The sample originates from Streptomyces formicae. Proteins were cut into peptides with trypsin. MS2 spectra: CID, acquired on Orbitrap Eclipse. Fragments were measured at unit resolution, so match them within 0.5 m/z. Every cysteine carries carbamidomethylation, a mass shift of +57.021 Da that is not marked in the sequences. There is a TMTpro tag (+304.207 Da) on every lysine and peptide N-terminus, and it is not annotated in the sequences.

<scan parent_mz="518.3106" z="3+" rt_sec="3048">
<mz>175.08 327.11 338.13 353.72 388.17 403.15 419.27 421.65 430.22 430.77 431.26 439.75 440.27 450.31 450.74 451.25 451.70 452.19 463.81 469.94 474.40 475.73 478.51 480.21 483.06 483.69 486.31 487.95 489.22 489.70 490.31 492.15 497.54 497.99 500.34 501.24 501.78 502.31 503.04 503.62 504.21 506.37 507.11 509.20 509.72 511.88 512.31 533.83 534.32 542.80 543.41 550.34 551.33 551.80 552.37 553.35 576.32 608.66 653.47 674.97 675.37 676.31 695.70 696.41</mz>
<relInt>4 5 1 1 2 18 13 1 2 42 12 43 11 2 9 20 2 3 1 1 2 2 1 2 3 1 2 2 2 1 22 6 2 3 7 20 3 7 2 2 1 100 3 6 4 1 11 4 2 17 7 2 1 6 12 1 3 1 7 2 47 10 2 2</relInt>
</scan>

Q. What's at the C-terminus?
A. Lysine (K).

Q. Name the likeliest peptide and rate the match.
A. EAAVPGATTK 99%

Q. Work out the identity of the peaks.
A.
m/z 451.25: y1
m/z 552.37: y2
m/z 653.47: y3
m/z 439.75: y6^2+
m/z 576.32: b3
m/z 675.37: b4
m/z 450.74: b7^2+
m/z 501.24: b8^2+
m/z 534.32: y2-H2O
m/z 430.77: y6-H2O^2+
m/z 542.80: b9-H2O^2+
m/z 512.31: precursor-H2O^3+
m/z 553.35: y2 13C
m/z 676.31: b4 13C

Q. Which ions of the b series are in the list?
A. b3, b4, b7 and b8.